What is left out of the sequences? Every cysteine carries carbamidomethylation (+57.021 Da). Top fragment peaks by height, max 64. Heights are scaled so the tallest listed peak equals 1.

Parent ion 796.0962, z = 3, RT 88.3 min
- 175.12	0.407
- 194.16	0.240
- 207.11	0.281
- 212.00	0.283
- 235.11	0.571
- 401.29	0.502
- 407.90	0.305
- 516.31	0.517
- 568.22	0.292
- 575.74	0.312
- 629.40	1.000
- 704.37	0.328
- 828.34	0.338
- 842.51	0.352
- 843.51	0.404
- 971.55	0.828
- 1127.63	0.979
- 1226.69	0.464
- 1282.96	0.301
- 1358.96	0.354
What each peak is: 175.12 is y1, 401.29 is y3, 516.31 is y4, 629.40 is y5, 842.51 is y7, 971.55 is y8, 1127.63 is y10, 1226.69 is y11, 235.11 is b2, 704.37 is b6, 207.11 is a2
Suggested sequence: AYLWGLAAEGQVGVENVLDILR (90%)
Formula: C109H172N28O32; Monoisotopic mass: 2385.2692 Da; Mass error: -1.0 ppm; Explained intensity: 69%; Bond coverage: 10 of 21; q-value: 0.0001; Neutral mass: 2385.267 Da

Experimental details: The biological material was derived from Mycolicibacterium smegmatis. The protease used was trypsin. Measured on Orbitrap Fusion Lumos (HCD).